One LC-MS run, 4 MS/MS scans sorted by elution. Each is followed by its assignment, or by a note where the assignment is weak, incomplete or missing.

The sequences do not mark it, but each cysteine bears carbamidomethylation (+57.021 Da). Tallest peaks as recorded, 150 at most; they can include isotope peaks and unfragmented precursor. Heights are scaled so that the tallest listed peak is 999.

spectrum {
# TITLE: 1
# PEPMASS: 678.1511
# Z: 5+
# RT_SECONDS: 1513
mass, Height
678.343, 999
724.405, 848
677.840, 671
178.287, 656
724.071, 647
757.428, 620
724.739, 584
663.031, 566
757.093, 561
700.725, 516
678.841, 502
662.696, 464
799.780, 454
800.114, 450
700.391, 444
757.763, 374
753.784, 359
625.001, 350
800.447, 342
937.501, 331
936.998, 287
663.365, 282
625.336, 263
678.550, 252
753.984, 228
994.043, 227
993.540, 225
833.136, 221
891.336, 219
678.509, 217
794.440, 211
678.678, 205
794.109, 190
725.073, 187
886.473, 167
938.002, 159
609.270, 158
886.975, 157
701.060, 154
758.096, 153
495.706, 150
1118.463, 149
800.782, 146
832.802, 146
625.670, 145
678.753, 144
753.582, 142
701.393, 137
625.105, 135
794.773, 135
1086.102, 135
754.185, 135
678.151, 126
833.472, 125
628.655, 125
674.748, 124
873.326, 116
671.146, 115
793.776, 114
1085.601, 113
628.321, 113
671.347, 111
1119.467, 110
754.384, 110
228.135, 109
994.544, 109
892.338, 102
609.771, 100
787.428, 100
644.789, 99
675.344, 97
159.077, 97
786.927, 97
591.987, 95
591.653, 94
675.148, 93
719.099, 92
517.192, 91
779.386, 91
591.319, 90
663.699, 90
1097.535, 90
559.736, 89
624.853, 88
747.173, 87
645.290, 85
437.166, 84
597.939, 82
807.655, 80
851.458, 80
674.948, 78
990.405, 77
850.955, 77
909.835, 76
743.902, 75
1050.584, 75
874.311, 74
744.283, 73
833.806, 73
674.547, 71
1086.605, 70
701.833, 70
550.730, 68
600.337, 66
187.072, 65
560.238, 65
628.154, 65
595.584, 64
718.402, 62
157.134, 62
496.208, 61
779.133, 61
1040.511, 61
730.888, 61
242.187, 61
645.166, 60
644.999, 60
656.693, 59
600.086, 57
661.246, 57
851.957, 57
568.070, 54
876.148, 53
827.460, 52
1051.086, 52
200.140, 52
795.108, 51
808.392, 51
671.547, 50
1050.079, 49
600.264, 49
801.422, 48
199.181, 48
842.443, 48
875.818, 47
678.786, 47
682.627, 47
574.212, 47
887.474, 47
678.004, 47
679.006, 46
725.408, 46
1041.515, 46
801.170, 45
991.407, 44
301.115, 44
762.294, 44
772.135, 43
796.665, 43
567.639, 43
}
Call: DANDTGSTEVQVALLTAQINHLQGHFAE[+14.0157]HKK - more likely than not, 70% / DANDTGSTEVQVALLTAQINHLQGHFAEHK[+14.0157]K - less likely, 15% / something unlisted - less likely, 15%
Observed mass: 3385.719 Da
Peak labels for the first candidate: 159.08: a2 | 187.07: b2 | 200.14: internal VQ-CO | 228.14: internal VQ | 301.12: b3 | 517.19: b5 | 567.64: y14^3+ | 574.21: b6 | 591.32: y15^3+ | 591.65: y15^3+ iso1 | 591.99: y15^3+ iso2 | 625.00: y16^3+ | 625.34: y16^3+ iso1 | 625.67: y16^3+ iso2 | 661.25: b7 | 662.70: y17^3+ | 663.03: y17^3+ iso1 | 663.37: y17^3+ iso2 | 663.70: y17^3+ iso3 | 674.55: prec-H2O^5+ | 674.75: prec-NH3^5+ | 674.95: prec-NH3^5+ iso1 | 675.15: prec-NH3^5+ iso2 | 675.34: prec-NH3^5+ iso3 | 678.15: prec^5+ | 700.39: y18^3+ | 700.73: y18^3+ iso1 | 701.06: y18^3+ iso2 | 701.39: y18^3+ iso3 | 724.07: y19^3+ | 724.41: y19^3+ iso1 | 724.74: y19^3+ iso2 | 725.07: y19^3+ iso3 | 744.28: b8-H2O | 757.09: y20^3+ | 757.43: y20^3+ iso1 | 757.76: y20^3+ iso2 | 758.10: y20^3+ iso3 | 762.29: b8 | 786.93: y13^2+ | 787.43: y13^2+ iso1 | 799.78: y21^3+ | 800.11: y21^3+ iso1 | 800.45: y21^3+ iso2 | 800.78: y21^3+ iso3 | 832.80: y22^3+ | 833.14: y22^3+ iso1 | 833.47: y22^3+ iso2 | 833.81: y22^3+ iso3 | 842.44: y14-NH3^2+ | 850.96: y14^2+ | 851.46: y14^2+ iso1 | 851.96: y14^2+ iso2 | 873.33: b9-H2O | 874.31: b9-NH3 | 875.82: y23^3+ | 876.15: y23^3+ iso1 | 886.47: y15^2+ | 886.98: y15^2+ iso1 | 887.47: y15^2+ iso2 | 891.34: b9 | 892.34: b9 iso1 | 937.00: y16^2+ | 937.50: y16^2+ iso1 | 938.00: y16^2+ iso2 | 990.41: b10 | 991.41: b10 iso1 | 993.54: y17^2+ | 994.04: y17^2+ iso1 | 994.54: y17^2+ iso2 | 1050.08: y18^2+ | 1050.58: y18^2+ iso1 | 1051.09: y18^2+ iso2 | 1085.60: y19^2+ | 1086.10: y19^2+ iso1 | 1086.61: y19^2+ iso2 | 1118.46: b11 | 1119.47: b11 iso1

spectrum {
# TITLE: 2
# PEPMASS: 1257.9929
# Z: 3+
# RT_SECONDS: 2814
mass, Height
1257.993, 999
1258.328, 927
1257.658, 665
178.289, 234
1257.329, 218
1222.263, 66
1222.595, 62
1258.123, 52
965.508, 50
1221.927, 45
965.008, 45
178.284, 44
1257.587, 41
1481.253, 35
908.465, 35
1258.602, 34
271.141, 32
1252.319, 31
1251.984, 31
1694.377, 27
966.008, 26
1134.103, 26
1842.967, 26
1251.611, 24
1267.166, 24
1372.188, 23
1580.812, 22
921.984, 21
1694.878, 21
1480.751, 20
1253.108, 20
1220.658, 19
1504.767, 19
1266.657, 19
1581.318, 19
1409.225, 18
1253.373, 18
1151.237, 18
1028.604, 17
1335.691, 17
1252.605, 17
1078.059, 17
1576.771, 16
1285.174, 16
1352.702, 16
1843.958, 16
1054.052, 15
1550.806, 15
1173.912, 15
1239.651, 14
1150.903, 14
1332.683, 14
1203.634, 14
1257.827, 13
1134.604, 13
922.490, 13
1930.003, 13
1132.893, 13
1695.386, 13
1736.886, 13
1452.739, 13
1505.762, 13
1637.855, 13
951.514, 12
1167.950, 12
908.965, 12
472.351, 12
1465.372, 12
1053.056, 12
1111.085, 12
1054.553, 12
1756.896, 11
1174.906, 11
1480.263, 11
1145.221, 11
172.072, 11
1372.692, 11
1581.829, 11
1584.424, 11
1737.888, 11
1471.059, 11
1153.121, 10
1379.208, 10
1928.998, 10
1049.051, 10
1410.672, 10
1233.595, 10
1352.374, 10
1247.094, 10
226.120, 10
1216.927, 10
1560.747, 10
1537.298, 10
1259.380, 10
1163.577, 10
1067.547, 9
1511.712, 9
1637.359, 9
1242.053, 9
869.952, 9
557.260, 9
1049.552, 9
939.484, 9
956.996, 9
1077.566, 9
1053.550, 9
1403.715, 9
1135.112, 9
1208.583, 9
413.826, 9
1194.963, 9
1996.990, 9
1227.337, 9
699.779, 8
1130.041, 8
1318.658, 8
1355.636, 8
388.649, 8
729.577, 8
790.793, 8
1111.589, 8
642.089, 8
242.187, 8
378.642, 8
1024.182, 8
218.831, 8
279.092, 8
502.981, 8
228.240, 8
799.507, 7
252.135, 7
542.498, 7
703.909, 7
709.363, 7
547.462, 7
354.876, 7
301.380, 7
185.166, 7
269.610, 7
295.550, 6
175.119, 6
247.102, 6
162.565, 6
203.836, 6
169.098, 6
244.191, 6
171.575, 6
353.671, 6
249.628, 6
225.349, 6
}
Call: none found
Observed mass: 3770.957 Da

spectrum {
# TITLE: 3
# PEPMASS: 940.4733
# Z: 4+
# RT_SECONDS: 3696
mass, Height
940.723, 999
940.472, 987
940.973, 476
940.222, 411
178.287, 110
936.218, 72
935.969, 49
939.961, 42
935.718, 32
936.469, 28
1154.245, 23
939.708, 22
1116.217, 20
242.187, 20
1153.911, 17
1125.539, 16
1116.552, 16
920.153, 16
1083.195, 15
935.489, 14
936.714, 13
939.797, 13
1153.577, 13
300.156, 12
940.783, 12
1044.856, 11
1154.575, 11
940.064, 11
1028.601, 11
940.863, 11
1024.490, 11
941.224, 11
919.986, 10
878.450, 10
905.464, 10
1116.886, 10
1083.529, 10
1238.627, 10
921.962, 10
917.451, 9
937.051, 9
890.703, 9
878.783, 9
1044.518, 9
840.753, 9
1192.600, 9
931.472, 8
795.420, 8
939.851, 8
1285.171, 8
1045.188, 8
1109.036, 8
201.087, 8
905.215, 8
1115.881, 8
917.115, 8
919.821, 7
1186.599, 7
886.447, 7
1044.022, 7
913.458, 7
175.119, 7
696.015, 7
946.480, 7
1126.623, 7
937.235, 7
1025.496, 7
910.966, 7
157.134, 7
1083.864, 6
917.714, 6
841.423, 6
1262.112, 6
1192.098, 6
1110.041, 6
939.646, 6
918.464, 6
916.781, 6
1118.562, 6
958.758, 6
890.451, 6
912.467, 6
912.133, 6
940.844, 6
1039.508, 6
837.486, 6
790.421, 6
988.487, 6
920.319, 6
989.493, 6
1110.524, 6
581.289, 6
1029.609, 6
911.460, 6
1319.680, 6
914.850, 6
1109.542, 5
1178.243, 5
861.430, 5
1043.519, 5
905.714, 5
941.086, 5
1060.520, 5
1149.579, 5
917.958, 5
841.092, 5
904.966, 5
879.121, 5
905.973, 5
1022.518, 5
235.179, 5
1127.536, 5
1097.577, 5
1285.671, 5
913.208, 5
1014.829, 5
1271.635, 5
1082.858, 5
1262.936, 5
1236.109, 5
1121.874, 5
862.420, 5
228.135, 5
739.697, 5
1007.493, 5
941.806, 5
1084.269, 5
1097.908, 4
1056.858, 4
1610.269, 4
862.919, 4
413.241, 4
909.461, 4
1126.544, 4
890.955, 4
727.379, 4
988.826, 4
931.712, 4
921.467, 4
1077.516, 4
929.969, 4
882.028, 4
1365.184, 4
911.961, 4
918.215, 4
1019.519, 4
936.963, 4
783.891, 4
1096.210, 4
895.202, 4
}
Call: EAVLVDIRDPQSFAMGHAVQAFHLTNDTLGAFMR via the M+1 peak - almost certain, 98%
Cleavages seen: 17 of 33
Observed mass: 3757.864 Da (M+1 peak)
Peak labels: 175.12: y1 | 201.09: b2 | 300.16: b3 | 413.24: b4 | 581.29: y5 | 696.02: y19^3+ | 739.70: y20^3+ | 795.42: y7 | 840.75: b23^3+ | 841.09: b23^3+ iso1 | 841.42: b23^3+ iso2 | 861.43: y15^2+ | 878.45: b24^3+ | 878.78: b24^3+ iso1 | 879.12: b24^3+ iso2 | 910.97: y16^2+ | 911.46: y16^2+ iso1 | 911.96: y16^2+ iso2 | 912.13: b25^3+ | 912.47: b25^3+ iso1 | 935.72: prec-H2O^4+ | 935.97: prec-NH3^4+ | 936.22: prec-NH3^4+ iso1 | 936.47: prec-NH3^4+ iso2 | 936.71: prec-NH3^4+ iso3 | 940.22: prec^4+ | 940.47: prec^4+ iso1 | 940.72: prec^4+ iso2 | 946.48: y17^2+ | 988.49: b27^3+ | 988.83: b27^3+ iso1 | 1024.49: y9 | 1025.50: y9 iso1 | 1043.52: y19^2+ | 1044.02: y19^2+ iso1 | 1044.52: y19^2+ iso2 | 1082.86: y29^3+ | 1083.20: y29^3+ iso1 | 1083.53: y29^3+ iso2 | 1083.86: y29^3+ iso3 | 1109.04: y20^2+ | 1109.54: y20^2+ iso1 | 1110.04: y20^2+ iso2 | 1115.88: y30^3+ | 1116.22: y30^3+ iso1 | 1116.55: y30^3+ iso2 | 1116.89: y30^3+ iso3 | 1118.56: b21^2+ | 1125.54: y10 | 1126.54: y10 iso1 | 1153.58: y31^3+ | 1153.91: y31^3+ iso1 | 1154.25: y31^3+ iso2 | 1154.58: y31^3+ iso3 | 1186.60: y32^3+ | 1192.10: b22^2+ | 1192.60: b22^2+ iso1 | 1238.63: y11

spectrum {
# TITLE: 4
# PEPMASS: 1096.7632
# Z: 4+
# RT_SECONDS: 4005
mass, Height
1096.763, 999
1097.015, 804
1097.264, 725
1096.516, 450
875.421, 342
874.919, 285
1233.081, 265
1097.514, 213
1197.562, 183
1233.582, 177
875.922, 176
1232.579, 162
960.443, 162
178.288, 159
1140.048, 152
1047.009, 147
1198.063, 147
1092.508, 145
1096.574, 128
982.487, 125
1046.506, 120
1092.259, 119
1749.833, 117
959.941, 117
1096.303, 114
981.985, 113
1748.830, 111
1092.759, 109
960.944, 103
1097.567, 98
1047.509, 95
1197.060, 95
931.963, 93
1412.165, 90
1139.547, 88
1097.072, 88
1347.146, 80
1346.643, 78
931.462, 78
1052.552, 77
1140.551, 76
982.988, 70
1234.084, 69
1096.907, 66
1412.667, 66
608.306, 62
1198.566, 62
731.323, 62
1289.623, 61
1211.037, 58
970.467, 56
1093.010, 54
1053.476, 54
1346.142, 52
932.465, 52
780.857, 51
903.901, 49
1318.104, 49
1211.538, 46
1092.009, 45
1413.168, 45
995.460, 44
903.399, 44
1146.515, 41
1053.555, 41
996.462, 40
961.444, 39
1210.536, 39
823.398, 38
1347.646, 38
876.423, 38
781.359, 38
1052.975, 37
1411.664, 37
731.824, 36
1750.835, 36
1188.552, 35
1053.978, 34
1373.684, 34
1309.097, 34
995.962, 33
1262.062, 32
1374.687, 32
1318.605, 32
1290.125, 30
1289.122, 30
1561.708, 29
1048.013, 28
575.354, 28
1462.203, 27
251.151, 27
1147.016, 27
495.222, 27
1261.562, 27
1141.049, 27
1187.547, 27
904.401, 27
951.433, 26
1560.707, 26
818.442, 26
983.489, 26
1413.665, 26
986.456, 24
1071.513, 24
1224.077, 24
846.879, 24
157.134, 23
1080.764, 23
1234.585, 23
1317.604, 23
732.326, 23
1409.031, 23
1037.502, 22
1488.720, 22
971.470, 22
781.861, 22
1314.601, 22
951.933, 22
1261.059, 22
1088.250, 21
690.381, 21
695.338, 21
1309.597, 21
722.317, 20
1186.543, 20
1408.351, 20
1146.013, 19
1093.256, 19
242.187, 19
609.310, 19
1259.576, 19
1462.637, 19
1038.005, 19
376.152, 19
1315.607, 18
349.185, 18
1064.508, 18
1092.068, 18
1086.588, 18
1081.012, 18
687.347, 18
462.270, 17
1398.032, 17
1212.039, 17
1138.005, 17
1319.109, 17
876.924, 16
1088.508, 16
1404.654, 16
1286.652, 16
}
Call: LHDEISQFTDQM[+15.9949]VMNLADWETLPYDSFSPHQDIISSR via the M+2 peak - almost certain, 99%
Cleavages seen: 29 of 36
Observed mass: 4383.024 Da (M+2 peak)
Peak labels: 251.15: b2 | 349.19: y3 | 376.15: internal PYD | 462.27: y4 | 495.22: b4 | 575.35: y5 | 608.31: b5 | 609.31: b5 iso1 | 687.35: y12^2+ | 690.38: y6 | 695.34: b6 | 722.32: b12-H2O^2+ | 731.32: b12^2+ | 731.82: b12^2+ iso1 | 732.33: b12^2+ iso2 | 780.86: b13^2+ | 781.36: b13^2+ iso1 | 781.86: b13^2+ iso2 | 818.44: y7 | 823.40: b7 | 874.92: y15^2+ | 875.42: y15^2+ iso1 | 875.92: y15^2+ iso2 | 876.42: y15^2+ iso3 | 903.40: b15^2+ | 903.90: b15^2+ iso1 | 904.40: b15^2+ iso2 | 931.46: y16^2+ | 931.96: y16^2+ iso1 | 932.47: y16^2+ iso2 | 951.43: b16-NH3^2+ | 951.93: b16-NH3^2+ iso1 | 959.94: b16^2+ | 960.44: b16^2+ iso1 | 960.94: b16^2+ iso2 | 961.44: b16^2+ iso3 | 970.47: b8 | 971.47: b8 iso1 | 981.99: y17^2+ | 982.49: y17^2+ iso1 | 982.99: y17^2+ iso2 | 983.49: y17^2+ iso3 | 986.46: b17-H2O^2+ | 995.46: b17^2+ | 995.96: b17^2+ iso1 | 996.46: b17^2+ iso2 | 1037.50: y18-H2O^2+ | 1038.01: y18-H2O^2+ iso1 | 1046.51: y18^2+ | 1047.01: y18^2+ iso1 | 1047.51: y18^2+ iso2 | 1048.01: y18^2+ iso3 | 1052.55: y9 | 1052.98: b18^2+ | 1053.48: b18^2+ iso1 | 1053.56: y9 iso1 | 1053.98: b18^2+ iso2 | 1071.51: b9 | 1092.01: prec-NH3^4+ | 1092.26: prec-NH3^4+ iso1 | 1092.51: prec-NH3^4+ iso2 | 1092.76: prec-NH3^4+ iso3 | 1139.55: y19^2+ | 1140.05: y19^2+ iso1 | 1140.55: y19^2+ iso2 | 1141.05: y19^2+ iso3 | 1146.01: b19^2+ | 1146.52: b19^2+ iso1 | 1147.02: b19^2+ iso2 | 1186.54: b10 | 1187.55: b10 iso1 | 1188.55: y20-NH3^2+ | 1197.06: y20^2+ | 1197.56: y20^2+ iso1 | 1198.06: y20^2+ iso2 | 1198.57: y20^2+ iso3 | 1210.54: b20^2+ | 1211.04: b20^2+ iso1 | 1211.54: b20^2+ iso2 | 1212.04: b20^2+ iso3 | 1224.08: y21-NH3^2+ | 1232.58: y21^2+ | 1233.08: y21^2+ iso1 | 1233.58: y21^2+ iso2 | 1234.08: y21^2+ iso3 | 1261.06: b21^2+ | 1261.56: b21^2+ iso1 | 1262.06: b21^2+ iso2 | 1286.65: y11 | 1289.12: y22^2+ | 1289.62: y22^2+ iso1 | 1290.13: y22^2+ iso2 | 1309.10: b22-NH3^2+ | 1309.60: b22-NH3^2+ iso1 | 1314.60: b11 | 1315.61: b11 iso1 | 1317.60: b22^2+ | 1318.10: b22^2+ iso1 | 1318.61: b22^2+ iso2 | 1319.11: b22^2+ iso3 | 1346.14: y23^2+ | 1346.64: y23^2+ iso1 | 1347.15: y23^2+ iso2 | 1347.65: y23^2+ iso3 | 1373.68: y12 | 1374.69: y12 iso1 | 1411.66: y24^2+ | 1412.17: y24^2+ iso1 | 1412.67: y24^2+ iso2 | 1413.17: y24^2+ iso3 | 1488.72: y13 | 1560.71: b13 | 1561.71: b13 iso1 | 1748.83: y15 | 1749.83: y15 iso1 | 1750.84: y15 iso2

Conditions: The biological material was derived from Escherichia coli. Peptides were produced with trypsin as the protease. Instrument = Orbitrap Fusion Lumos; fragmentation = HCD.